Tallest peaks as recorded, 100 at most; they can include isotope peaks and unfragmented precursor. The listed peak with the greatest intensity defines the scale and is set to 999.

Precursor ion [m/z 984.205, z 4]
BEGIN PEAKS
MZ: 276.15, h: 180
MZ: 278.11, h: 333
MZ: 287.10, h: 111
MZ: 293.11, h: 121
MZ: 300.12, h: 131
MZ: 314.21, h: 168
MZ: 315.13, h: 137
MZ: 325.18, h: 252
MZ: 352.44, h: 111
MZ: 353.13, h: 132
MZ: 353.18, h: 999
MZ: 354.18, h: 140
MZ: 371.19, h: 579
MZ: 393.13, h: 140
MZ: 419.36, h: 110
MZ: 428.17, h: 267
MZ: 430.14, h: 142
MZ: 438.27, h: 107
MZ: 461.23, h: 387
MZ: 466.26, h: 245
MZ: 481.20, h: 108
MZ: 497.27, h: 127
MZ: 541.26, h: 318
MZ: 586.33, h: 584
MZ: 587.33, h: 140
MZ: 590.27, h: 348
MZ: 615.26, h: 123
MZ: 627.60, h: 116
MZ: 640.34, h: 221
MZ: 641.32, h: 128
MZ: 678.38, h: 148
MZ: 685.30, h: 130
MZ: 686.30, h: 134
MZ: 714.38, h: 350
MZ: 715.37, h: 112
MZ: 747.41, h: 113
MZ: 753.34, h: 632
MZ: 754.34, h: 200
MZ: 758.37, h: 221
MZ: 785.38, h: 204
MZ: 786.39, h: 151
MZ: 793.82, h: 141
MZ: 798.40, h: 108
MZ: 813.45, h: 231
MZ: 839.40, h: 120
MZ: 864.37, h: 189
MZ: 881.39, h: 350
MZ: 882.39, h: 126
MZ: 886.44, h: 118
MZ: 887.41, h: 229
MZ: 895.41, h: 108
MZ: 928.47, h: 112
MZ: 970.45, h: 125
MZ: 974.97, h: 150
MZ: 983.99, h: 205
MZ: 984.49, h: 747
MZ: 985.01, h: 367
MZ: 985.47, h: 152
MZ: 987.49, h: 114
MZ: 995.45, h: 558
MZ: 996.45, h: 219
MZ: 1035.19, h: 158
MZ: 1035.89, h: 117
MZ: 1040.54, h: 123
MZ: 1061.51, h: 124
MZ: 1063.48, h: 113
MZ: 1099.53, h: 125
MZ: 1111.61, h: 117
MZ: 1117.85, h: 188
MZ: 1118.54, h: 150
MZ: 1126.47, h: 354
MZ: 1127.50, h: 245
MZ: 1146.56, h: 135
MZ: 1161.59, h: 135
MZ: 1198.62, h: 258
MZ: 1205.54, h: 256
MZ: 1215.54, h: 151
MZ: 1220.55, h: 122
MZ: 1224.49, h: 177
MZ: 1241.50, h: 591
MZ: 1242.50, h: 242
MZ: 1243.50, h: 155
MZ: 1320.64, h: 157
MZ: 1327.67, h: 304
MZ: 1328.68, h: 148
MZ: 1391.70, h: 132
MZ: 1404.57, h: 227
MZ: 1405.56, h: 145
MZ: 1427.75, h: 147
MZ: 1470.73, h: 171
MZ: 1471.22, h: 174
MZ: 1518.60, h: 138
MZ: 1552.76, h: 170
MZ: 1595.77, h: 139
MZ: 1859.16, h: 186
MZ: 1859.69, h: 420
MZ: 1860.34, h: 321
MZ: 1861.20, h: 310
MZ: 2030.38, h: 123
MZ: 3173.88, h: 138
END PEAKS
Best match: EQLLGQEDYEVALSVGHLASLYNYDMNQYENAEK (confidence 0.90)
Modified residues: none; Elemental formula: C172H257N43O61S; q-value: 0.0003; Protein's organism: Homo sapiens; Neutral mass: 3932.791 Da; Order taken from the database: E1-L3, L4-E7, D8-E10, V11-Y22, N31-A32, E33-K34
Annotation:
y2	276.15
internal GQE	315.13
b3-H2O	353.18
b3-H2O iso1	354.18
b3	371.19
y4	461.23
b4-H2O	466.26
y5	590.27
y6	753.34
y6 iso1	754.34
b7	798.40
y7-NH3	864.37
y7	881.39
y7 iso1	882.39
b8-H2O	895.41
y8	995.45
y8 iso1	996.45
b20-H2O++	1061.51
b21-NH3++	1118.54
y9	1126.47
b10	1205.54
y10-NH3	1224.49
y10	1241.50
y10 iso1	1242.50
y10 iso2	1243.50
y11	1404.57
b13-H2O	1470.73
y12	1518.60

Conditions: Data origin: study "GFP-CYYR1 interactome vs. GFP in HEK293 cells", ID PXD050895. This one is from Homo sapiens. Conditions of this sample: strain: HEK293; material: cell lysate; extract: GFP-Trap affinity pull-down. Proteolysis: trypsin. Peptides were fragmented with HCD and the spectra were recorded on Q Exactive HF-X.